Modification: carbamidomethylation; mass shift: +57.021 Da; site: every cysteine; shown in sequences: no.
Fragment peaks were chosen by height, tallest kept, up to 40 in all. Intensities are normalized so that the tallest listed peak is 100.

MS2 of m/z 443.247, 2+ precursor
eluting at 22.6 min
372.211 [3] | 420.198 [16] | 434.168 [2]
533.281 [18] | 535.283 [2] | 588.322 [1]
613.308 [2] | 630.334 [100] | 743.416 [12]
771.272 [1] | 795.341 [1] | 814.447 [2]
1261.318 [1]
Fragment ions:
- 420.20: y4
- 533.28: y5 +L
- 630.33: y6 +P
- 743.42: y7 +L
- 372.21: y7 2+
- 814.45: y8 +A
- 613.31: y6-NH3
What it could be:
1) AALPLGGMR | very high, 99%
Modifications: none | Explained intensity: 95% | Bond coverage: 5 of 8 | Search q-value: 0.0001 | Protein: DJ-1/PfpI domain-containing protein (PDIGIT_LOCUS9100, A0A9W4UJG5) | Precursor neutral mass: 884.479 Da | Residues the ladder does not order: G6-R9

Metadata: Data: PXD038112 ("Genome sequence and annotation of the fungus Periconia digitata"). Taxonomy: Periconia digitata. The sample: strain: Y3 (CNCM I-4278); material: mycelium. Peptides were produced with trypsin as the protease. Analysis was carried out on timsTOF Pro.